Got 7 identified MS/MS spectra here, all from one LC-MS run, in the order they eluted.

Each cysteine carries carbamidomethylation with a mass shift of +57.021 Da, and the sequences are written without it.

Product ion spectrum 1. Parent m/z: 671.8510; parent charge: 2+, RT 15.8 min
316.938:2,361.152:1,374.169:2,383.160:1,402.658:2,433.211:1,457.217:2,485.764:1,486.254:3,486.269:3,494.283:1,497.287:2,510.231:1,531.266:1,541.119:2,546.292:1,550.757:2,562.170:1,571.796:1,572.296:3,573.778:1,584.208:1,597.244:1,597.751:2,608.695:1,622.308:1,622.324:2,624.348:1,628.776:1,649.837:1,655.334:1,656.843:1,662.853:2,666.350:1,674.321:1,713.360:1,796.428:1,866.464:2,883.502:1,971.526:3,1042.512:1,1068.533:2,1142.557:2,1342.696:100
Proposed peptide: VTGDSPVRTEGPK
Est. probability: 90%
Monoisotopic mass: 1341.6888 Da
Stretches of unproven order: G3-D4, P6-E10, G11-K13
Fragment annotation: 485.764: y9^2+, 571.796: y11^2+, 622.324: y12^2+, 662.853: p-18^2+, 866.464: y8-17, 883.502: y8, 1042.512: b10, 1068.533: y10-17, 1342.696: p

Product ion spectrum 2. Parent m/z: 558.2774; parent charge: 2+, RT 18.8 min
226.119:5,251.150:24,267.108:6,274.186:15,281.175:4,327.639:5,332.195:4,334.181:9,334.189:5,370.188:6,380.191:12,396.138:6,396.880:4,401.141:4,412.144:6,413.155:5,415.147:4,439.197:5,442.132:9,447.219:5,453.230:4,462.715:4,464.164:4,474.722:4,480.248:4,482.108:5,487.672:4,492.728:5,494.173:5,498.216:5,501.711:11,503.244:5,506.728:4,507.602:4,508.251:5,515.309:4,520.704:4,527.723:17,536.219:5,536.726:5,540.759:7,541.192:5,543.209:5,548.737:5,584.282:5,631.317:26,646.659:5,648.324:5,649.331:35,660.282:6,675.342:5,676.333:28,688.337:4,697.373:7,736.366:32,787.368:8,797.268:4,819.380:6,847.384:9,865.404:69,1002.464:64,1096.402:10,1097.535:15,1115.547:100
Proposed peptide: LHESPTFER
Est. probability: 99%
Monoisotopic mass: 1114.5407 Da
Stretches of unproven order: P5-R9
Fragment annotation: 251.150: b2, 380.191: b3, 492.728: y8-18^2+, 631.317: y5-18, 649.331: y5, 736.366: y6, 865.404: y7, 1002.464: y8, 1115.547: p

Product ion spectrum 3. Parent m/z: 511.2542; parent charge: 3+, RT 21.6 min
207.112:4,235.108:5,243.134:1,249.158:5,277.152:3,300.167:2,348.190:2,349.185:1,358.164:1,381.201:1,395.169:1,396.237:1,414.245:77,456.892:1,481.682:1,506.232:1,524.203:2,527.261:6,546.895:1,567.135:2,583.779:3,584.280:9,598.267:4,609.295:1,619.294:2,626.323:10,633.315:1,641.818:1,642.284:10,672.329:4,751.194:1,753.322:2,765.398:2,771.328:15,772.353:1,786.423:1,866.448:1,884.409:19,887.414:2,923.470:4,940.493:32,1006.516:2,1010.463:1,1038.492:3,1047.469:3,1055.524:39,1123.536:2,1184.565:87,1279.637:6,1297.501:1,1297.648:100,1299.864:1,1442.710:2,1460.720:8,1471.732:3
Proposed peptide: AYLEDGTRPDPAAR
Est. probability: 99%
Monoisotopic mass: 1530.7427 Da
Stretches of unproven order: G6-R8, P9-D10, P11-R14
Fragment annotation: 207.112: a2, 235.108: b2, 243.134: internal LE, 249.158: internal YL-28, 277.152: internal YL, 300.167: y3-17, 348.190: b3, 396.237: y4-18, 414.245: y4, 583.779: y11-18^2+, 609.295: y6-17, 626.323: y6, 765.398: y7-17, 866.448: y8-17, 923.470: y9-17, 940.493: y9, 1038.492: y10-17, 1055.524: y10, 1184.565: y11, 1279.637: y12-18, 1297.648: y12, 1442.710: y13-18, 1460.720: y13

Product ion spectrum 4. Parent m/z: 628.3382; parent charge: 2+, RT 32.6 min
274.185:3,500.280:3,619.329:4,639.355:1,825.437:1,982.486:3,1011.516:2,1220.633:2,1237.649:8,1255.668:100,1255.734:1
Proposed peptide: QVWWRPEVR
Est. probability: 90%
Monoisotopic mass: 1254.6622 Da
Stretches of unproven order: Q1-R5, P6-E7, V8-R9
Fragment annotation: 274.185: y2, 500.280: y4, 619.329: p-18^2+, 639.355: y5-17, 825.437: y6-17, 982.486: b7, 1011.516: y7-17, 1255.668: p

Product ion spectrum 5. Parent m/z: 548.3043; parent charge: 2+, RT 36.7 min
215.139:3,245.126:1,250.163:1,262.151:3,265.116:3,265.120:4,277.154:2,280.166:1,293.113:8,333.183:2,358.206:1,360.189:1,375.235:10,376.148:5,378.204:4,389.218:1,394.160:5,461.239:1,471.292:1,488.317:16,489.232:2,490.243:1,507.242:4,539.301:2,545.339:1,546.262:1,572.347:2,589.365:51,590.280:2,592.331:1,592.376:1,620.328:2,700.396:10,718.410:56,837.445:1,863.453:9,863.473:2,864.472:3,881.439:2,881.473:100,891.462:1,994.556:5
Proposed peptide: TLYETLLSR
Est. probability: 99%
Monoisotopic mass: 1094.5972 Da
Stretches of unproven order: S8-R9
Fragment annotation: 215.139: b2, 245.126: y2-17, 262.151: y2, 265.120: internal YE-28, 277.154: internal LY, 293.113: internal YE, 358.206: y3-17, 360.189: b3-18, 375.235: y3, 376.148: internal YET-18, 378.204: b3, 394.160: internal YET, 471.292: y4-17, 488.317: y4, 489.232: b4-18, 507.242: b4, 539.301: p-18^2+, 589.365: y5, 590.280: b5-18, 700.396: y6-18, 718.410: y6, 863.453: y7-18, 881.473: y7, 994.556: y8

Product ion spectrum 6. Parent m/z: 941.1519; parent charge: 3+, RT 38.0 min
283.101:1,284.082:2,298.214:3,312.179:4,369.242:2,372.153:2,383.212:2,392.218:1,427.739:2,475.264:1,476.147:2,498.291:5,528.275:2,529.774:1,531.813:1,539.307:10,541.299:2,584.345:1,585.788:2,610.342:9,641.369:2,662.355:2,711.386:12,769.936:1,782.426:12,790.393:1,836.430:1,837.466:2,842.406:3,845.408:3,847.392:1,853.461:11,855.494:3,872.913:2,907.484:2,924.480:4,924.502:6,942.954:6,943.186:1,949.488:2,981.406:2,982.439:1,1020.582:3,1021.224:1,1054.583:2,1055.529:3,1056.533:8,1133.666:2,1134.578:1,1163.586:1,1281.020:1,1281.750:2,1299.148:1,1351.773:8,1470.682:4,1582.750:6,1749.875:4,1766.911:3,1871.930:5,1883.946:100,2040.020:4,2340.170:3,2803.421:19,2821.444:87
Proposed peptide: LLAAEPRPTAIFAANDDMAAATAGVAHR
Est. probability: 99%
Monoisotopic mass: 2820.4341 Da
Stretches of unproven order: L1-A3, A4-E5, P6-A10, F12-A13, A14-D16, H27-R28
Fragment annotation: 298.214: b3, 312.179: y2, 372.153: internal AAND, 383.212: y3, 476.147: internal NDDM, 498.291: b5, 528.275: y11^2+, 539.307: y5, 585.788: y12^2+, 610.342: y6, 711.386: y7, 782.426: y8, 836.430: y9-17, 853.461: y9, 907.484: y10-17, 924.502: y10, 949.488: b18^2+, 1020.582: b10, 1055.529: y11, 1133.666: b11, 1351.773: b13, 1470.682: y15, 1749.875: b17-17, 1766.911: b17, 2040.020: b20, 2340.170: b24, 2821.444: p

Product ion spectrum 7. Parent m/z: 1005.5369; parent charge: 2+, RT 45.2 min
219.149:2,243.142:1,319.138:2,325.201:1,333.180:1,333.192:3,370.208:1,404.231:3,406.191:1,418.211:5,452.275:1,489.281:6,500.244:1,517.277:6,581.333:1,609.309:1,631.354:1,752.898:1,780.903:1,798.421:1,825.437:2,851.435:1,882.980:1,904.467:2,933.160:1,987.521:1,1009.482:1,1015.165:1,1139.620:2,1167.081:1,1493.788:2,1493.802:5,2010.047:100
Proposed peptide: FVNGVPWAHLDIASVAWK
Est. probability: 90%
Monoisotopic mass: 2009.0523 Da
Stretches of unproven order: F1-N3, P6-A8, H9-V15, W17-K18
Fragment annotation: 219.149: a2, 333.192: y2, 404.231: y3, 418.211: b4, 489.281: a5, 517.277: b5, 825.437: y15^2+, 1139.620: y10, 1493.788: y13, 2010.047: p

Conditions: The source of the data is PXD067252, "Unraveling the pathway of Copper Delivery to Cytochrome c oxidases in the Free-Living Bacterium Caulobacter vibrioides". Sample: Caulobacter vibrioides NA1000. The study examines how Caulobacter vibrioides delivers copper to its aa3-type and cbb3-type cytochrome c oxidases, including the roles of the FixI ATPase, the PccA chaperone, CtaG and the outer membrane receptor TccA. Label-free proteomics compared whole-cell proteomes of wild type and Cu-trafficking or oxidase mutants, and of cells grown aerobically or microaerobically in PYE medium. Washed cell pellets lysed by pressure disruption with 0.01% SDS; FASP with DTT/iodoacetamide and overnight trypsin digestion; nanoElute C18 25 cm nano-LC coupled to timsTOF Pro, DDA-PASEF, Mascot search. Proteolysis was carried out with trypsin. Instrument of acquisition: timsTOF Pro.